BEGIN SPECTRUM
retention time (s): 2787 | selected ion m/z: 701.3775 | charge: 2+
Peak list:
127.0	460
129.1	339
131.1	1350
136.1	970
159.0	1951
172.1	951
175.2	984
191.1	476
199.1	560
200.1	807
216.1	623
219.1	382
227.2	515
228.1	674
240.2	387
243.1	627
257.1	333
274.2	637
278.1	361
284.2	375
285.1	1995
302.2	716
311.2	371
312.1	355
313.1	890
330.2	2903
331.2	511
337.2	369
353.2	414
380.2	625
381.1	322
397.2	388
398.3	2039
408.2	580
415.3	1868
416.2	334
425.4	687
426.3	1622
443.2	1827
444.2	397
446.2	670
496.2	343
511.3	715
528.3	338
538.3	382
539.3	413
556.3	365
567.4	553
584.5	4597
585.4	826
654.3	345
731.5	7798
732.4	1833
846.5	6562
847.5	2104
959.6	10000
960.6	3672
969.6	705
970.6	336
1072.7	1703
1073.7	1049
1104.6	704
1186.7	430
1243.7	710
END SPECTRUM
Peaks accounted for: a2 131.1 | b2 159.0 | y1 175.2 | b3-17 199.1 | b3 216.1 | y2-17 257.1 | y2 274.2 | a4 302.2 | b4-17 313.1 | b4 330.2 | a5 415.3 | b5-18 425.4 | b5-17 426.3 | b5 443.2 | b5 M+1 444.2 | b6-18 538.3 | b6-17 539.3 | b6 556.3 | y5-17 567.4 | y5 584.5 | y5 M+1 585.4 | b7-17 654.3 | y6 731.5 | y6 M+1 732.4 | y7 846.5 | y7 M+1 847.5 | y8 959.6 | y8 M+1 960.6 | y9 1072.7 | y9 M+1 1073.7 | y10 1186.7 | y11 1243.7
Sequence: SAGNILDFPNVVR
Est. probability: 0.99
Alternative assignments: none close
Mods: none; Theoretical neutral mass: 1400.7412 Da; Matched intensity: 76%; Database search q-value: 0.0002; Protein: Sulfatase (Ccel_0704, B8I7S6); Position in protein: 531-543

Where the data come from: Conditions of this sample: organism: Ruminiclostridium cellulolyticum + Desulfovibrio vulgaris + Methanospirillum hungatei + Methanosaeta concilii; strain: H10 + Hildenborough + JF-1 + GP6; material: cells (quad-culture cell pellet); medium: modified VM medium with 10 g/L cellulose. Protease: trypsin. Acquired on LTQ Orbitrap Elite with HCD. Fragment m/z values are accurate only to about 0.5.